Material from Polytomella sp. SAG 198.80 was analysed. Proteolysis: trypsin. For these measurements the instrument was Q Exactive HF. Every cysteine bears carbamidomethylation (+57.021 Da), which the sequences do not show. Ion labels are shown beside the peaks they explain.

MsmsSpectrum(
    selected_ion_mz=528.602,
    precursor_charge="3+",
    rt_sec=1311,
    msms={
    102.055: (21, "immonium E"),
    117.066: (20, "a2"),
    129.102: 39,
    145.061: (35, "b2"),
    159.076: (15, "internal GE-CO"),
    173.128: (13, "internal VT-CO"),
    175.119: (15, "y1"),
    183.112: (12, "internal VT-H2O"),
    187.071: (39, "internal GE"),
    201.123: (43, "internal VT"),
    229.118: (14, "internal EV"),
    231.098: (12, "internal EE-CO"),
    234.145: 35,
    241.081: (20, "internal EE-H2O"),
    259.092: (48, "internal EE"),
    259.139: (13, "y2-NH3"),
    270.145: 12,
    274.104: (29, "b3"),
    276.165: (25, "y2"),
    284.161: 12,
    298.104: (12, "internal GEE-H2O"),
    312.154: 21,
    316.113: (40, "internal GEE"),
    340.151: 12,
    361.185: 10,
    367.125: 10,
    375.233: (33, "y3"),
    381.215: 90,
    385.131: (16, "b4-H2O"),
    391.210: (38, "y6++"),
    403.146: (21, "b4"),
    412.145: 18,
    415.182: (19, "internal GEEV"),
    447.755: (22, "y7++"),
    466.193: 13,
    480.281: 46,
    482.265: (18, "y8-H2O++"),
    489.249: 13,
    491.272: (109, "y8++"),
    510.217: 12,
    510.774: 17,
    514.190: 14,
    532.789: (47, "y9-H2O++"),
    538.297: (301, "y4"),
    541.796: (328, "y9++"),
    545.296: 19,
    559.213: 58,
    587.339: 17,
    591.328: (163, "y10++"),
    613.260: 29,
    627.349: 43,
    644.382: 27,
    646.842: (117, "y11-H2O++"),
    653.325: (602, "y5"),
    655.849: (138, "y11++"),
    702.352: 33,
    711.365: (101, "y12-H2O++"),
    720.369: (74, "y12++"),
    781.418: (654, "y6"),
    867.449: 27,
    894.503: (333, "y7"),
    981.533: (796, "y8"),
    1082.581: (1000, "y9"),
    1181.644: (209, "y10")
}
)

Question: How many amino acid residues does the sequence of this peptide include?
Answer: Length: 14 residues.

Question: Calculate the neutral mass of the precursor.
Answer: It is 1582.784 Da, since (m/z − 1.00728) × 3 gives that value.

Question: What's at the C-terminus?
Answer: R (arginine).

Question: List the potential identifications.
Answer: SGEEVTSLKDYVTR
ID confidence: 99%

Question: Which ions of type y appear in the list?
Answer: y1, y2, y3, y4, y5, y6, y7, y8, y9, y10, y11 and y12.

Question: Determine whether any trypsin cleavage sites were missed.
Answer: Total missed: 1 (after K9).

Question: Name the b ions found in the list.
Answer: b2, b3 and b4.

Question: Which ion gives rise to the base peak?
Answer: The peak at m/z 1082.581 comes from y9, that is, the last 9 residues (TSLKDYVTR), charge 1+.